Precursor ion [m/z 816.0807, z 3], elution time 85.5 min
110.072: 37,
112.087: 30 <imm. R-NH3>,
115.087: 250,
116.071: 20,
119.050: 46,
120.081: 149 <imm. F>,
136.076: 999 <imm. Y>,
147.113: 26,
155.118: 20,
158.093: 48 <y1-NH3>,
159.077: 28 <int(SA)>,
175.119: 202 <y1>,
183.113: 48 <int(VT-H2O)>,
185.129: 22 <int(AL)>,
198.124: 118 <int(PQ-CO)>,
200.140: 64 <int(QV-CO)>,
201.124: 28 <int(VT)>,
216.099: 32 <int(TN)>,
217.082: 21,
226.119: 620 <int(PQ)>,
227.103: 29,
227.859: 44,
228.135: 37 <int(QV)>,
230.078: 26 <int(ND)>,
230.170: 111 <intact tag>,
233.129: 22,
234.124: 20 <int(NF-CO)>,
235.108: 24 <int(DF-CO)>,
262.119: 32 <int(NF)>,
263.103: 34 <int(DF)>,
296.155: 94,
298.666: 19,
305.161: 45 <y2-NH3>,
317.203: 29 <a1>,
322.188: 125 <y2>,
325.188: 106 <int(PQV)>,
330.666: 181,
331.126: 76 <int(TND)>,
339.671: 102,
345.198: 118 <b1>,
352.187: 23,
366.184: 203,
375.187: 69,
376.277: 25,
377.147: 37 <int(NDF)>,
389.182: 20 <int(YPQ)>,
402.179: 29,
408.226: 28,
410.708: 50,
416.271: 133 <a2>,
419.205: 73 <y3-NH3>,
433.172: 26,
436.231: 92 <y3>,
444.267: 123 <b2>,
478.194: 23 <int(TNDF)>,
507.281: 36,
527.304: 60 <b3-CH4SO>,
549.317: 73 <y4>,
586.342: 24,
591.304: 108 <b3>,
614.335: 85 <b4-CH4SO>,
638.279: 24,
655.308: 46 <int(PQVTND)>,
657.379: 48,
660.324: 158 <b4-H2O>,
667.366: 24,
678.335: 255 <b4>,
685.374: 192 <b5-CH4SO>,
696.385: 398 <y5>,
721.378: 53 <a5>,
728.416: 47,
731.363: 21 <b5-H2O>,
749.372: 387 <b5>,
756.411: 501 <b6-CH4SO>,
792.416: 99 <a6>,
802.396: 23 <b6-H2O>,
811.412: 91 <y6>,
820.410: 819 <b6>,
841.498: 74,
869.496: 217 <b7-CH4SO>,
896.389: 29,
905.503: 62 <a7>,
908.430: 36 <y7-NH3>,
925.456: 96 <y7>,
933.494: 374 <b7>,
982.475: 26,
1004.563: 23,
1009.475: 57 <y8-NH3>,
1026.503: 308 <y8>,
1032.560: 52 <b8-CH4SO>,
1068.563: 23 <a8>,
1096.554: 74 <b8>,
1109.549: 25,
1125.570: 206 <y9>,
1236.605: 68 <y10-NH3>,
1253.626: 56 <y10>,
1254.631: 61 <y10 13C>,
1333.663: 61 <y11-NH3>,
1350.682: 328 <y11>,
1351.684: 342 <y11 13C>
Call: [TMT6plex]-DVM[Oxidation]SAALYPQVTNDFLNFR
Estimated probability: 0.99
Modified residues: a TMT 6/10/11-plex tag on the N-terminus and oxidation on M3 | Cleavages seen: 18 of 18 | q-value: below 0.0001 | Precursor neutral mass: 2445.220 Da | Order not shown by the fragments: none

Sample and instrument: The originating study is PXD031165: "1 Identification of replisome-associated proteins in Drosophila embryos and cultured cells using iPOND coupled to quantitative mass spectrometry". The specimen is from Drosophila melanogaster. The digesting enzyme was trypsin. Precursor fragmentation: HCD.